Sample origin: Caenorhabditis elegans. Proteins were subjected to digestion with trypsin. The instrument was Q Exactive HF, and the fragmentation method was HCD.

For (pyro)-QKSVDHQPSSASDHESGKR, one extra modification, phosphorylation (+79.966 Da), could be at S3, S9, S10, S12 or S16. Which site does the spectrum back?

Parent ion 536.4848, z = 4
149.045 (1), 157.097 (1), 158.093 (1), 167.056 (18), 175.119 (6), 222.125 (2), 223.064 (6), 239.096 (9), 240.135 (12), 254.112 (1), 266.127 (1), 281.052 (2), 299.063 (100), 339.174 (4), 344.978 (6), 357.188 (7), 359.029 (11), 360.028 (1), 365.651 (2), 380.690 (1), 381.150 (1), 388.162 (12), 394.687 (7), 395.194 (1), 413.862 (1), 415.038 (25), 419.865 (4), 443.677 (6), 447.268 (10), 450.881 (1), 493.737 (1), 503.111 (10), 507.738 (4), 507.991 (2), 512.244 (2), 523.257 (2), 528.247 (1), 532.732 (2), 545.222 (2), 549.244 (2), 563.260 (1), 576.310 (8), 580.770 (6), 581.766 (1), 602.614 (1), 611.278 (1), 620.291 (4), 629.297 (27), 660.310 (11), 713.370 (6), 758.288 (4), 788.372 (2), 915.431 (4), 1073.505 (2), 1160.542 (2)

Placement on S3 fits b7++ at 443.677, y11++ at 580.770 and y12++ at 629.297; placement on S9 does not. It is S3, and not S10, that fits b7++ at 443.677, y11++ at 580.770 and y12++ at 629.297. S3, not S12, is consistent with b7++ at 443.677, y11++ at 580.770 and y12++ at 629.297. (pyro)-QKS(ph)VDHQPSSASDHESGKR, modified at S3.

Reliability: 99%
Fragment ions: 158.093 is y1-NH3, 175.119 is y1, 222.125 is b2-H2O, 240.135 is b2, 357.188 is y6++, 381.150 is DHQ internal, 394.687 is b7-H3PO4++, 419.865 is y12+++, 443.677 is b7++, 447.268 is y4, 493.737 is y9++, 523.257 is b5-H3PO4, 528.247 is y10-H2O++, 545.222 is PSSASD internal, 576.310 is y5, 580.770 is y11++, 620.291 is y12-H2O++, 629.297 is y12++, 660.310 is b6-H3PO4, 713.370 is y6, 758.288 is b6, 788.372 is b7-H3PO4, 915.431 is y8, 1073.505 is y10